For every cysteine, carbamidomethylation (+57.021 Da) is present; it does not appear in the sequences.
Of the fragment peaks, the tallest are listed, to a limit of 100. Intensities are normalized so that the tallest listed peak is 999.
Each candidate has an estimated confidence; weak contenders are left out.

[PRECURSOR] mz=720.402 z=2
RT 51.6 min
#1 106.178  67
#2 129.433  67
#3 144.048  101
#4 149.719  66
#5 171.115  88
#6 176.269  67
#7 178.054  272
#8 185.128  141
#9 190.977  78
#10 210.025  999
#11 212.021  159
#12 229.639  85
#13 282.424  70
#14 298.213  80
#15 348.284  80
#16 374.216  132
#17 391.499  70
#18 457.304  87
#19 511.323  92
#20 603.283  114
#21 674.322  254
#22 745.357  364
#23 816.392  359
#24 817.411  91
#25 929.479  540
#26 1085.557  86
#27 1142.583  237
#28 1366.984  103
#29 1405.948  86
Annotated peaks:
374.216,y4
603.283,y7 +GGD
674.322,y8 +A
745.357,y9 +A
816.392,y10 +A
929.479,y11 +L
1085.557,y13 +GV
1142.583,y14 +G
185.128,b2 +AL
298.213,b3 +L
511.323,b6 +GGV
Interpretation: ALLGGVLAAAGGDAGAR
Confidence: firm
Modifications: none | Molecular formula: C61H106N20O20 | Calculated mass: 1438.7892 Da | Share of listed intensity explained: 48% | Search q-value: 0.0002 | Neutral mass: 1438.789 Da

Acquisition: For digestion, trypsin was used. Which instrument and fragmentation? Q Exactive and HCD.